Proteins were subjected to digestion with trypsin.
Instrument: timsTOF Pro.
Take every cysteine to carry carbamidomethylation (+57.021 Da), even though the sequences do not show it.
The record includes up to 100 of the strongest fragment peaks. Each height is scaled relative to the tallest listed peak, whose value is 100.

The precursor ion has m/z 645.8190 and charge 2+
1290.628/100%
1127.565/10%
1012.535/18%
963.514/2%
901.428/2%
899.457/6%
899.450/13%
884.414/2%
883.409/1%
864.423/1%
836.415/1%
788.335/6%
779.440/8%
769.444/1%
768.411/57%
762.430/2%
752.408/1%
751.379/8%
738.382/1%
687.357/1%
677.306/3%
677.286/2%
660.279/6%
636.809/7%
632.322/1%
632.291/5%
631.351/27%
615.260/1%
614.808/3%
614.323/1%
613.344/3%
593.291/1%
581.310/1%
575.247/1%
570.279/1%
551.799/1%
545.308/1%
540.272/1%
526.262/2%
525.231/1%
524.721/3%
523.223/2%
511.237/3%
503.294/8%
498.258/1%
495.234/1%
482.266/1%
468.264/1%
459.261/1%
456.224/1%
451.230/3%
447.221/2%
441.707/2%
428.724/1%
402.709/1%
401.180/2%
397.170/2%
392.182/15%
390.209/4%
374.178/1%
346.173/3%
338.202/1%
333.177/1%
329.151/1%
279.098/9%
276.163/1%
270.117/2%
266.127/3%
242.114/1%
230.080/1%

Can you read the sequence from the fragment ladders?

The neutral mass calculated from the precursor m/z 645.8190 and charge 2+ is 1289.623 Da.

y ladder (C-terminus first), start = water + proton (19.018):
y2 276.163: +257.145 = possibly E + K, or R + T
y3 390.209: +114.046 = N
y4 503.294: +113.085 = L/I
y5 631.351: +128.057 = Q
y6 768.411: +137.060 = H
y7 899.450: +131.039 = M
y8 1012.535: +113.085 = L/I
y9 1127.565: +115.030 = D
From the final y ion to the whole peptide (MH+): 163.07 = Y

b-ion ladder, read starting at the N-terminus, from a single proton (1.007):
b2 279.098: +278.091 = possibly D + Y, or F + M, or M + M(+15.99)
b3 392.182: +113.084 = L/I
b4 523.223: +131.041 = M
b5 660.279: +137.056 = H
b6 788.335: +128.056 = Q
b7 901.428: +113.093 = L/I
Gap from the last b ion to MH+ - H2O: 371.19 = an unresolved gap

These steps get as far as YDLMHQLN<gap 257.145>, leaving the gaps open. Read L as L or I.

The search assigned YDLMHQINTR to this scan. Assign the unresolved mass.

- TR: calculated 257.149, observed 257.145
Calculated mass 1289.619 Da; observed 1289.623 Da.

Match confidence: firm, 99%
Identified fragments: y2 276.163, y3 390.209, y4 503.294, y5 631.351, y6 768.411, y7 899.450, y8 1012.535, y9 1127.565, b2 279.098, b3 392.182, b4 523.223, b5 660.279, b6 788.335, b7 901.428, y5-H2O 613.344, y5-NH3 614.323, y6-NH3 751.379, y8-NH3^2+ 498.258, b7-H2O 883.409, p-H2O^2+ 636.809, p 1290.628, HQ internal 266.127